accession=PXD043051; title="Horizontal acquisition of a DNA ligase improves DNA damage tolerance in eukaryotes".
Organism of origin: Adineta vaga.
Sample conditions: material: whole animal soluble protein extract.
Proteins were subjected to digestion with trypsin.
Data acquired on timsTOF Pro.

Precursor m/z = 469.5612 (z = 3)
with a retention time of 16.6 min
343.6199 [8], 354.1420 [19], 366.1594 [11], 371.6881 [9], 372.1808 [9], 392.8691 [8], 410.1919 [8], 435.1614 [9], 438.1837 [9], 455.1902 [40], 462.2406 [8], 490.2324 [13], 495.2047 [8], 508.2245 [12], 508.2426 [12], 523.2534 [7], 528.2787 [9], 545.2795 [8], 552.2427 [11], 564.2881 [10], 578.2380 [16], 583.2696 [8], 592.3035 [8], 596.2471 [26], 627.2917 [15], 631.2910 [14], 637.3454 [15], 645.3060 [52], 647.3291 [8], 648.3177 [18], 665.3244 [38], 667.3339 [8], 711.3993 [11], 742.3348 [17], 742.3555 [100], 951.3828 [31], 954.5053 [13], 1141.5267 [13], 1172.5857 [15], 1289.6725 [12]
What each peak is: y4 = 508.2426, y5 = 645.3060, y6 = 742.3555, y6++ = 371.6881, b3 = 354.1420, b4 = 455.1902, b5 = 552.2427, b6 = 665.3244, y4-H2O = 490.2324, y5-H2O = 627.2917, y10-H2O = 1172.5857, b10-H2O = 1141.5267, int PHM = 366.1594, int PHME = 495.2047, int PHMET = 596.2471
Candidate: TDHTPIPHMETK
Reliability: near certain
Modified residues: none | Chemical formula: C60H95N17O20S | Calculated mass: 1405.6660 Da | Error: -3.0 ppm | Share of listed intensity explained: 57% | Backbone bonds with an ion: 6 of 11 | Neutral mass: 1405.662 Da